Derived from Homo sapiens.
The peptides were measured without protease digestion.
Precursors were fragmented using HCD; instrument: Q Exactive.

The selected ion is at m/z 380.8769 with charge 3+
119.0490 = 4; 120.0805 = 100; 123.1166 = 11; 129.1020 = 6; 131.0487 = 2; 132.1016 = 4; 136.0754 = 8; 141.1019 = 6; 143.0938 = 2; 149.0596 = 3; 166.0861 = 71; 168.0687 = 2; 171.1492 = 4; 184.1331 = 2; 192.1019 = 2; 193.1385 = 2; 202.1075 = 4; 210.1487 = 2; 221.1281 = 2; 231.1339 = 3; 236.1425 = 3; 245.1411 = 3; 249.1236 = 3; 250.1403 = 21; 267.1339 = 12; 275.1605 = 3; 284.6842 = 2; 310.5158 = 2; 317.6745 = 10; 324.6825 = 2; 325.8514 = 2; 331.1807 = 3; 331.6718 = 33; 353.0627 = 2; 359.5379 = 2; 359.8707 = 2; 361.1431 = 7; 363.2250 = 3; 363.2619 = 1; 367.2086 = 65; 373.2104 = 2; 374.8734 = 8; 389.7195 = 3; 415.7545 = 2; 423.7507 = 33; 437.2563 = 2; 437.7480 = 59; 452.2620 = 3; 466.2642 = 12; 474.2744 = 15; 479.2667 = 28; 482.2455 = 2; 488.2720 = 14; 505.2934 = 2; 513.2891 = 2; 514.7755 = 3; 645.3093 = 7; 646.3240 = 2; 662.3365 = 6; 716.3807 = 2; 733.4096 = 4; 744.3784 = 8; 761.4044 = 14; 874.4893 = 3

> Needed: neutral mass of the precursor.
1139.609 Da, obtained as 3 × (m/z − 1.00728).

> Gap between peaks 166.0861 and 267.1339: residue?
The residue mass of threonine (T) is 101.0477, which matches the gap of 101.0478.

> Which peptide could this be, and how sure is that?
RRGEYVLTF
Est. probability: 0.99

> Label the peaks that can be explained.
166.0861 → y1
267.1339 → y2
250.1403 → b4^2
662.3365 → b5
331.6718 → b5^2
761.4044 → b6
874.4893 → b7
437.7480 → b7^2
488.2720 → b8^2
249.1236 → y2-18
482.2455 → b4-17
645.3093 → b5-17
744.3784 → b6-17
479.2667 → b8-18^2
733.4096 → a6
374.8734 → precursor-18^3
120.0805 → immonium F
136.0754 → immonium Y

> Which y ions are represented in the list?
y1 and y2.

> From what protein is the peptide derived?
SH2B adapter protein 1 (SH2B1, Q9NRF2), residues 560 to 568 (not unique: other genes encoding it, 1).

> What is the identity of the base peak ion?
m/z 120.0805 is assigned as immonium F, that is, the immonium ion of phenylalanine.